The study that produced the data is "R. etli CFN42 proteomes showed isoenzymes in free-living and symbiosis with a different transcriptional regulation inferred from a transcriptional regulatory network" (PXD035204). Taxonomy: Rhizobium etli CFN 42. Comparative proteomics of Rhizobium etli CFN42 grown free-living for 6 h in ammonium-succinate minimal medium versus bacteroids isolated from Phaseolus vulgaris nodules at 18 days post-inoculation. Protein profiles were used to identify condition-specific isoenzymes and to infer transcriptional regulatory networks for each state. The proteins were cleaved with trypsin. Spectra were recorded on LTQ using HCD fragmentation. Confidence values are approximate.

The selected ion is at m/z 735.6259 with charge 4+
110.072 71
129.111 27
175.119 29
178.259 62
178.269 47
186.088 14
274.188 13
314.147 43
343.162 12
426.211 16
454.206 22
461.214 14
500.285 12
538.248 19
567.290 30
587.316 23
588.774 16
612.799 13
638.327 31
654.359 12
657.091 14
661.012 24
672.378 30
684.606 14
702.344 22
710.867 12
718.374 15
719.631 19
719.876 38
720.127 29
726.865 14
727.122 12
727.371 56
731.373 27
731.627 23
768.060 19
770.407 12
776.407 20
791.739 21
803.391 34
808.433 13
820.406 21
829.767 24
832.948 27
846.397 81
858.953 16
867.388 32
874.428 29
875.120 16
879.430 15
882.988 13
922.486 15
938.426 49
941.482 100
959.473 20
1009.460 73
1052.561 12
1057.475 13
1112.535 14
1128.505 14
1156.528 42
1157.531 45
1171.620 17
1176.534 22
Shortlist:
1. STQHLAPSHHQTIILVTHATM[Oxidation]EESVR, confident
PTMs: oxidation on M21; Molecular formula: C125H203N39O41S; Intensity explained: 45%; Species: Rhizobium etli; Residues the ladder does not order: S1-Q3, P7-H9, T12-I14, T20-S24
Annotation: 175.119: y1, 274.188: y2, 867.388: y7, 938.426: y8, 538.248: y9++, 1176.534: y10, 588.774: y10++, 922.486: y16++, 661.012: y17+++, 768.060: y20+++, 791.739: y21+++, 875.120: y23+++, 454.206: b4, 567.290: b5, 638.327: b6, 959.473: b9, 612.799: b11++, 776.407: b14++, 832.948: b15++, 702.344: y6-CH4SO, 803.391: y7-CH4SO, 874.428: y8-CH4SO, 1057.475: y9-H2O, 1112.535: y10-CH4SO, 426.211: a4, 719.631: p-CH4SO++++, 731.373: p-NH3++++, 110.072: imm H, 719.876: p-CH4SO++++ iso1, 720.127: p-CH4SO++++ iso2, 731.627: p-NH3++++ iso1